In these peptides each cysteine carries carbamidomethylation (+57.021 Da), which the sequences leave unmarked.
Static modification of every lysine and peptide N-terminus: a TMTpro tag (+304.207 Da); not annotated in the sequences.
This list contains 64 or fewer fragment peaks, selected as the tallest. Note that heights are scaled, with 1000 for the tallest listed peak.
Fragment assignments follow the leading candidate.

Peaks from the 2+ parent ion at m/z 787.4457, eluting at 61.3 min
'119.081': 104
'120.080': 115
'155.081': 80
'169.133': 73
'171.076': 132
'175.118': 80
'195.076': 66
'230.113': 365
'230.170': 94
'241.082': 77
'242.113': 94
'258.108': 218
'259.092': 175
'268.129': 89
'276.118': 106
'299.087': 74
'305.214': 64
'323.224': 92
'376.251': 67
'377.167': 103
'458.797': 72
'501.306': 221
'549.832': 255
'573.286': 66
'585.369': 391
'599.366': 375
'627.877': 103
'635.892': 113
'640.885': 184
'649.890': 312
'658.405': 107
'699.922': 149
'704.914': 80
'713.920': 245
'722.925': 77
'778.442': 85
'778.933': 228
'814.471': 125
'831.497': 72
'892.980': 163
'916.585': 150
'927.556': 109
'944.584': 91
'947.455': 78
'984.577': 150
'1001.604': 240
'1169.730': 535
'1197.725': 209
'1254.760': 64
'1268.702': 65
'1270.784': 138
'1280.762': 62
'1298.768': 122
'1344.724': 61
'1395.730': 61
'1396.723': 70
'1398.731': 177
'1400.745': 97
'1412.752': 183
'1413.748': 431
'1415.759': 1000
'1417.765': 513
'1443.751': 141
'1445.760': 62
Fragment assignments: 276.12 [y2] | 377.17 [y3] | 573.29 [y5] | 831.50 [b4] | 944.58 [b5] | 1001.60 [b6] | 501.31 [b6²⁺] | 549.83 [b7²⁺] | 1197.73 [b8] | 599.37 [b8²⁺] | 1298.77 [b9] | 649.89 [b9²⁺] | 713.92 [b10²⁺] | 258.11 [y2-H2O] | 259.09 [y2-NH3] | 814.47 [b4-NH3] | 927.56 [b5-NH3] | 984.58 [b6-NH3] | 1280.76 [b9-H2O] | 640.89 [b9-H2O²⁺] | 704.91 [b10-H2O²⁺] | 916.59 [a5] | 1169.73 [a8] | 1270.78 [a9] | 778.44 [precursor-H2O²⁺] | 778.93 [precursor-NH3²⁺] | 305.21 [cleaved tag]
Proposed peptide: LREQLGPVTQE
Match probability: 99%
Precursor error: -1.8 ppm
Matched intensity: 45%
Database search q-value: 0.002
Precursor neutral mass: 1572.877 Da
Order taken from the database: L1-Q4

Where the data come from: The sample analysed here came from Homo sapiens. The digestion used trypsin. Precursors were fragmented using HCD; instrument: Orbitrap Exploris 480.